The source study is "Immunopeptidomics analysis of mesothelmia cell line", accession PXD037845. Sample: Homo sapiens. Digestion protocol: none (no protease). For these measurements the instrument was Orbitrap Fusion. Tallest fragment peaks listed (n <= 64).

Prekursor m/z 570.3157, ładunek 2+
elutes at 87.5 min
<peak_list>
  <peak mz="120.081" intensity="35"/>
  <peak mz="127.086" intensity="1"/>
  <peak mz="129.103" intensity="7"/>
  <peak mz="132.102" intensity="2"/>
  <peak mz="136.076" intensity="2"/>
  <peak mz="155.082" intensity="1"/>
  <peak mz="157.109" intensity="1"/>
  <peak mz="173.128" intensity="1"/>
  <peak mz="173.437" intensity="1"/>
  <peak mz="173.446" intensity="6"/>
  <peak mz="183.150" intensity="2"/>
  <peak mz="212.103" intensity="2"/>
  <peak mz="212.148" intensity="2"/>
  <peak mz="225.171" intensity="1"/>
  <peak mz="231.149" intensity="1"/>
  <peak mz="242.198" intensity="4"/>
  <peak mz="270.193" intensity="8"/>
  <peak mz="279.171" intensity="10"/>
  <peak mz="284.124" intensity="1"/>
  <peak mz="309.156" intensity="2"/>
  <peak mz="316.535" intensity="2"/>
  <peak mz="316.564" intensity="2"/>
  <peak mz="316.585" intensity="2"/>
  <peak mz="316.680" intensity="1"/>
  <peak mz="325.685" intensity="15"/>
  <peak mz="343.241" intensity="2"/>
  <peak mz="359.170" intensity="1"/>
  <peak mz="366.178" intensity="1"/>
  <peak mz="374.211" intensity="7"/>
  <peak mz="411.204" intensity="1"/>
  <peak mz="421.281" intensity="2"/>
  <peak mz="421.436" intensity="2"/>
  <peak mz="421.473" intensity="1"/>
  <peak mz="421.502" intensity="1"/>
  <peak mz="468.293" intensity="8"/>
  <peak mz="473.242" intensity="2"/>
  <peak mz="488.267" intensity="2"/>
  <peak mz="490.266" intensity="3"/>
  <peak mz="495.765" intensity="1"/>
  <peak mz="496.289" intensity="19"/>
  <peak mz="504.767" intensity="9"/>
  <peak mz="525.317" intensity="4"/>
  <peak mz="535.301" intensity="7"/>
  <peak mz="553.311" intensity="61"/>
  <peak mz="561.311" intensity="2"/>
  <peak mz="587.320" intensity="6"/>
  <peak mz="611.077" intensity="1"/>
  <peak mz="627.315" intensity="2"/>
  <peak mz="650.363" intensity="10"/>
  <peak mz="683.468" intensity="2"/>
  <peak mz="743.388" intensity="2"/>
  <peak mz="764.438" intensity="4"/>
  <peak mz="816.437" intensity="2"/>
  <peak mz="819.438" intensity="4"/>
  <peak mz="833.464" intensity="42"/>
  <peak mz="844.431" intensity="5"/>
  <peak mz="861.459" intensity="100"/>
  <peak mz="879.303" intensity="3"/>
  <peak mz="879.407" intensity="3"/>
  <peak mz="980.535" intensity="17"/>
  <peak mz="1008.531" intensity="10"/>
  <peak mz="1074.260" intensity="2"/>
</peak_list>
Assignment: RLPEGPPNFL (99%)
Formula: C53H82N14O14
Calculated monoisotopic mass: 1138.6135 Da
Mass error: +2.9 ppm
Matched intensity: 86%
Backbone bonds with an ion: 7 of 9
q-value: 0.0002
Protein match: Huntingtin-interacting protein 1-related protein (HIP1R, O75146)
Position in protein: 281-290
Organism: Homo sapiens
Neutral mass: 1138.617 Da
Order taken from the database: R1-L2, P3-E4
Peak assignments: 132.10 y1, 279.17 y2, 490.27 y4, 587.32 y5, 270.19 b2, 496.29 b4, 553.31 b5, 650.36 b6, 325.69 b6(2+), 374.21 b7(2+), 861.46 b8, 1008.53 b9, 504.77 b9(2+), 473.24 y4-NH3, 627.32 y6-NH3, 535.30 b5-H2O, 316.68 b6-H2O(2+), 844.43 b8-NH3, 495.77 b9-H2O(2+), 242.20 a2, 468.29 a4, 525.32 a5, 833.46 a8, 980.54 a9, 561.31 p-H2O(2+), 127.09 int. GP-CO, 155.08 int. GP, 212.10 int. PN, 284.12 int. PEG, 309.16 int. PPN, 359.17 int. PNF, 366.18 int. GPPN, 120.08 imm. F